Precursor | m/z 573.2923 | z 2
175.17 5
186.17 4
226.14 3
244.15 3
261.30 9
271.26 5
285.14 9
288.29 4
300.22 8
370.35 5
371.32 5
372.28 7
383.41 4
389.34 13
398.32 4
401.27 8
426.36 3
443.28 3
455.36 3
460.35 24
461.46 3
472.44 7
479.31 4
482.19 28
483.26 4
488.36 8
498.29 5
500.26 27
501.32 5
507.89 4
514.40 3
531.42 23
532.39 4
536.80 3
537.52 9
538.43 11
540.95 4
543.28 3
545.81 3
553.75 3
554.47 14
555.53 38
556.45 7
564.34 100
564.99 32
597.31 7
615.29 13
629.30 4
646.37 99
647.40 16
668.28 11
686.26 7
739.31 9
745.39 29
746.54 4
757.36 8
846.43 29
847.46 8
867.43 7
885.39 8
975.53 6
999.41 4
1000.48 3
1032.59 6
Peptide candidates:
1. LGETVDAAQNK: 99%
Molecular formula: C47H80N14O19
Calculated mass: 1144.5724 Da
Precursor error: -2.1 ppm
Share of listed intensity explained: 74%
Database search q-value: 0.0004
Order taken from the database: none
Peak identities: 244.15: y2-NH3, 261.30: y2, 300.22: b3, 372.28: y3-NH3, 389.34: y3, 401.27: b4, 443.28: y4-NH3, 460.35: y4, 461.46: y4 M+1, 482.19: b5-H2O, 483.26: b5-H2O M+1, 488.36: y9^2+, 500.26: b5, 501.32: b5 M+1, 514.40: y5-NH3, 531.42: y5, 532.39: y5 M+1, 564.34: p-H2O^2+, 597.31: b6-H2O, 615.29: b6, 629.30: y6-NH3, 646.37: y6, 647.40: y6 M+1, 668.28: b7-H2O, 686.26: b7, 739.31: b8-H2O, 745.39: y7, 746.54: y7 M+1, 757.36: b8, 846.43: y8, 847.46: y8 M+1, 867.43: b9-H2O, 885.39: b9, 975.53: y9, 999.41: b10, 1000.48: b10 M+1, 1032.59: y10

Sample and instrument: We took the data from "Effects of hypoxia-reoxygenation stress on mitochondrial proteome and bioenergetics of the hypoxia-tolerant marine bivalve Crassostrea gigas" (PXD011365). In terms of species, the sample is from Magallana gigas. Protease for the digest: trypsin. Ion dissociation was performed by CID. Expect fragment mass errors of up to 0.5 m/z.